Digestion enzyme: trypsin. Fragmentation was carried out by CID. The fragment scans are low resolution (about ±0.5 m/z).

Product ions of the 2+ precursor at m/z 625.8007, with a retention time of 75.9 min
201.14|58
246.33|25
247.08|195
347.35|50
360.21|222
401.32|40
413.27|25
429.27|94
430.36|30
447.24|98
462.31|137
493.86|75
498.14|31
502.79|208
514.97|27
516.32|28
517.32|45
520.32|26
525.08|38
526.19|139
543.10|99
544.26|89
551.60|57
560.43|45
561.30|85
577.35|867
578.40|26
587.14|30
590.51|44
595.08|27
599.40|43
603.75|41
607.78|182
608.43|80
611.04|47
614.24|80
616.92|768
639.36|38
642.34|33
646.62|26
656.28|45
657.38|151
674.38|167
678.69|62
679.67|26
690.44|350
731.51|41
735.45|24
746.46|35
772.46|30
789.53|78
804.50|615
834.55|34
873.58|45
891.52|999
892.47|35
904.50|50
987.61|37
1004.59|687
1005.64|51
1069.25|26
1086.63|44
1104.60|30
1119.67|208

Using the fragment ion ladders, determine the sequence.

Neutral mass 1249.587 Da (precursor m/z 625.8007, 2+).

Beginning at water plus a proton (19.018), read the y ions from the C-terminus:
y2 246.33: +227.31 = a gap consistent with A + R, or K/Q + V, or L/I + N
y3 347.35: +101.02 = T
y4 462.31: +114.96 = D
y5 577.35: +115.04 = D
y6 690.44: +113.09 = L/I
y7 804.50: +114.06 = N
y8 891.52: +87.02 = S
y9 1004.59: +113.07 = L/I
y10 1119.67: +115.08 = D
What remains between the final y ion and the whole peptide (MH+)? 130.92 = M

Here is the b series, read from the N-terminus and starting from a proton (1.007):
b2 247.08: +246.07 = a gap consistent with D + M, or F + V, or M(+15.99) + V
b3 360.21: +113.13 = L/I
b4 447.24: +87.03 = S
b5 561.30: +114.06 = N
b6 674.38: +113.08 = L/I
b7 789.53: +115.15 = D
b8 904.50: +114.97 = D
b10 1104.60: +200.10 = a gap consistent with A + E, or L/I + S, or T + V
From the last b ion to the whole peptide (MH+ - H2O): 127.98 = K/Q

The complement of y 246.33 lies 99.33 from b 1104.60: V

It matches MDLSNIDDTVK, which is 1249.586 Da by calculation. The masses do not tell L from I or K from Q, so that choice is not read from the ladders.

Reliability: firm
Interpreted peaks:
- 246.33: y2
- 247.08: b2
- 347.35: y3
- 360.21: b3
- 429.27: b4-H2O
- 430.36: b4-H2O isotope
- 447.24: b4
- 462.31: y4
- 502.79: y9++
- 561.30: b5
- 577.35: y5
- 578.40: y5 isotope
- 616.92: prec-H2O++
- 656.28: b6-H2O
- 657.38: b6-NH3
- 674.38: b6
- 690.44: y6
- 772.46: b7-NH3
- 789.53: b7
- 804.50: y7
- 873.58: y8-H2O
- 891.52: y8
- 892.47: y8 isotope
- 904.50: b8
- 1004.59: y9
- 1005.64: y9 isotope
- 1086.63: b10-H2O
- 1104.60: b10
- 1119.67: y10